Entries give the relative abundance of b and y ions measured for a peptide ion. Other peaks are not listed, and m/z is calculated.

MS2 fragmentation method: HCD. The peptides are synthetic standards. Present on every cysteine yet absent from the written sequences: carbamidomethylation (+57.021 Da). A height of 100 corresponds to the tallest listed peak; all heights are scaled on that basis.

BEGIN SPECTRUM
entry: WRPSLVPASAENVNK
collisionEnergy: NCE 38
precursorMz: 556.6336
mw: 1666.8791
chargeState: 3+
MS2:
131.081 [5] [y2²⁺]; 147.113 [60] [y1]; 261.156 [29] [y2]; 343.188 [23] [b2]; 360.224 [7] [y3]; 465.238 [16] [y9²⁺]; 474.267 [14] [y4]; 527.273 [19] [b4];
603.310 [23] [y5]; 640.357 [100] [b5]; 674.347 [9] [y6]; 739.425 [61] [b6]; 761.379 [36] [y7]; 832.416 [23] [y8]; 907.515 [5] [b8]; 929.469 [26] [y9]
END SPECTRUM

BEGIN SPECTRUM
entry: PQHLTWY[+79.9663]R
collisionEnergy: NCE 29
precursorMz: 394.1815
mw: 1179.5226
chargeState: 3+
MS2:
175.119 [18] [y1]; 182.092 [8] [b3²⁺]; 226.119 [10] [b2]; 238.634 [4] [b4²⁺]; 289.158 [6] [b5²⁺]; 302.618 [3] [y3²⁺]; 353.141 [3] [y4²⁺]; 363.178 [75] [b3];
418.149 [61] [y2]; 476.262 [7] [b4]; 478.213 [4] [y6²⁺]; 577.309 [1] [b5]; 604.228 [100] [y3]; 705.276 [66] [y4]; 818.360 [18] [y5]
END SPECTRUM

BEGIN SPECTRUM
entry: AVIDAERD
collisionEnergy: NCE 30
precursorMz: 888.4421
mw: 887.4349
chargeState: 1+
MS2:
171.113 [6] [b2]; 284.197 [4] [b3]; 290.146 [24] [y2]; 399.224 [8] [b4]; 419.188 [5] [y3]; 470.261 [6] [b5]; 490.226 [100] [y4]; 599.304 [5] [b6];
605.253 [6] [y5]; 755.405 [35] [b7]
END SPECTRUM

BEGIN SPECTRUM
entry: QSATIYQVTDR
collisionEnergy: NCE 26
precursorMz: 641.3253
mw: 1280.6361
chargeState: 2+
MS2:
175.119 [9] [y1]; 216.098 [21] [b2]; 287.135 [9] [b3]; 290.146 [5] [y2]; 388.183 [8] [b4]; 391.194 [28] [y3]; 447.738 [3] [y7²⁺]; 490.262 [26] [y4];
498.261 [3] [y8²⁺]; 501.267 [4] [b5]; 577.296 [46] [y10²⁺]; 618.321 [33] [y5]; 781.384 [100] [y6]; 894.468 [23] [y7]; 995.516 [24] [y8]; 1066.553 [20] [y9];
1153.585 [13] [y10]
END SPECTRUM

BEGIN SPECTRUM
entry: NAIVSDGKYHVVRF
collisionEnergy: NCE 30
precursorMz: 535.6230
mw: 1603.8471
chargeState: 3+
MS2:
166.086 [22] [y1]; 186.087 [31] [b2]; 299.171 [27] [b3]; 322.187 [5] [y2]; 329.195 [2] [y5²⁺]; 398.240 [2] [b4]; 410.727 [2] [y6²⁺]; 421.256 [6] [y3];
474.774 [1] [y7²⁺]; 503.285 [17] [y8²⁺]; 520.324 [7] [y4]; 560.799 [12] [y9²⁺]; 604.315 [62] [y10²⁺]; 653.849 [100] [y11²⁺]; 657.383 [12] [y5]; 710.391 [44] [y12²⁺];
720.391 [3] [b13²⁺]; 745.909 [7] [y13²⁺]; 820.446 [10] [y6]; 1005.563 [2] [y8]; 1120.590 [2] [y9]; 1207.622 [3] [y10]
END SPECTRUM

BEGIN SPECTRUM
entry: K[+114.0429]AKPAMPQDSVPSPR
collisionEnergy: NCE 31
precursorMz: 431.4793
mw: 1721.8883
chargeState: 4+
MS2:
175.119 [7] [y1]; 228.632 [29] [y4²⁺]; 272.172 [12] [y2]; 305.687 [2] [b5²⁺]; 359.204 [13] [y3]; 371.207 [5] [b6²⁺]; 419.734 [3] [b7²⁺]; 442.277 [8] [b3];
456.257 [100] [y4]; 483.763 [6] [b8²⁺]; 491.751 [4] [y9²⁺]; 494.257 [1] [y14³⁺]; 541.277 [8] [b9²⁺]; 555.325 [1] [y5]; 584.793 [11] [b10²⁺]; 610.367 [8] [b5];
642.357 [2] [y6]; 741.408 [32] [b6]; 757.384 [4] [y7]; 885.442 [1] [y8]; 966.519 [2] [b8]
END SPECTRUM

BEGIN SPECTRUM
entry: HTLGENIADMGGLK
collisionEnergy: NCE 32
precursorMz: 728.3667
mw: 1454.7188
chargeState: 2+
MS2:
147.113 [26] [y1]; 239.114 [100] [b2]; 260.197 [8] [y2]; 317.218 [10] [y3]; 352.198 [6] [b3]; 374.240 [25] [y4]; 383.198 [7] [b7²⁺]; 409.219 [3] [b4];
418.717 [1] [b8²⁺]; 476.230 [1] [b9²⁺]; 505.280 [44] [y5]; 538.262 [7] [b5]; 570.261 [2] [b11²⁺]; 620.307 [18] [y6]; 652.305 [8] [b6]; 691.344 [34] [y7];
765.389 [8] [b7]; 804.428 [8] [y8]; 836.426 [4] [b8]; 918.471 [15] [y9]; 951.453 [13] [b9]; 1047.514 [6] [y10]; 1082.494 [2] [b10]; 1104.535 [38] [y11];
1196.536 [9] [b12]; 1217.620 [57] [y12]; 1309.620 [2] [b13]; 1318.667 [31] [y13]
END SPECTRUM

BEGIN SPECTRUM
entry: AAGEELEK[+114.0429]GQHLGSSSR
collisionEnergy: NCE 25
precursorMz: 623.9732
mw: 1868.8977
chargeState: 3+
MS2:
143.081 [18] [b2]; 200.103 [9] [b3]; 329.146 [13] [b4]; 372.193 [10] [y7²⁺]; 436.215 [4] [y4]; 458.188 [7] [b5]; 464.733 [31] [y9²⁺]; 493.237 [22] [y5];
571.272 [9] [b6]; 585.802 [29] [y10²⁺]; 606.321 [13] [y6]; 632.799 [6] [b11²⁺]; 650.324 [46] [y11²⁺]; 689.341 [6] [b12²⁺]; 700.315 [4] [b7]; 706.866 [53] [y12²⁺];
743.379 [6] [y7]; 771.387 [67] [y13²⁺]; 804.884 [3] [b15²⁺]; 835.908 [18] [y14²⁺]; 864.419 [100] [y15²⁺]; 899.938 [6] [y16²⁺]; 928.460 [3] [y9]; 942.453 [8] [b8]
END SPECTRUM

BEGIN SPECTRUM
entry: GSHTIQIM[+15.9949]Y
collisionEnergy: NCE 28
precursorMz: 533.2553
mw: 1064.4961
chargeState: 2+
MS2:
182.081 [72] [y1]; 282.120 [7] [b3]; 312.659 [10] [b6²⁺]; 329.117 [77] [y2]; 369.201 [25] [b7²⁺]; 383.167 [19] [b4]; 442.201 [22] [y3]; 442.718 [28] [b8²⁺];
496.251 [20] [b5]; 570.259 [3] [y4]; 624.310 [83] [b6]; 737.394 [100] [b7]; 884.429 [45] [b8]
END SPECTRUM

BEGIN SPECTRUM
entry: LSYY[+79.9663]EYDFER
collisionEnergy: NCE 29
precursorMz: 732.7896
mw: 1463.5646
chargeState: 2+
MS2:
175.119 [14] [y1]; 201.123 [15] [b2]; 304.162 [7] [y2]; 364.187 [2] [b3]; 451.230 [28] [y3]; 566.257 [28] [y4]; 607.216 [8] [b4]; 632.732 [100] [y8²⁺];
676.248 [29] [y9²⁺]; 729.320 [44] [y5]; 736.259 [3] [b5]; 858.363 [57] [y6]; 1101.392 [98] [y7]; 1264.456 [43] [y8]; 1351.488 [30] [y9]
END SPECTRUM

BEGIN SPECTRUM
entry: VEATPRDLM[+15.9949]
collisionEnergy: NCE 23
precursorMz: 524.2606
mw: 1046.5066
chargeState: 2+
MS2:
166.053 [7] [y1]; 229.118 [58] [b2]; 279.137 [1] [y2]; 300.155 [15] [b3]; 324.163 [3] [y5²⁺]; 374.687 [2] [y6²⁺]; 401.203 [19] [b4]; 410.205 [4] [y7²⁺];
474.726 [5] [y8²⁺]; 647.318 [53] [y5]; 748.366 [23] [y6]; 769.384 [1] [b7]; 819.403 [100] [y7]; 882.468 [7] [b8]; 948.445 [12] [y8]
END SPECTRUM

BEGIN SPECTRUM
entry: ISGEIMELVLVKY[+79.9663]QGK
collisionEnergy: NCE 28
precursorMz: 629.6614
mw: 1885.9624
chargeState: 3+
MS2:
147.113 [4] [y1]; 201.123 [13] [b2]; 204.134 [1] [y2]; 387.187 [5] [b4]; 458.239 [1] [y7²⁺]; 564.315 [2] [y9²⁺]; 575.223 [3] [y4]; 628.836 [6] [y10²⁺];
694.356 [19] [y11²⁺]; 703.317 [8] [y5]; 750.898 [19] [y12²⁺]; 760.355 [3] [b7]; 802.386 [9] [y6]; 815.420 [6] [y13²⁺]; 843.930 [57] [y14²⁺]; 887.446 [100] [y15²⁺];
915.470 [15] [y7]; 1014.538 [8] [y8]; 1127.622 [6] [y9]; 1256.665 [4] [y10]; 1387.705 [2] [y11]
END SPECTRUM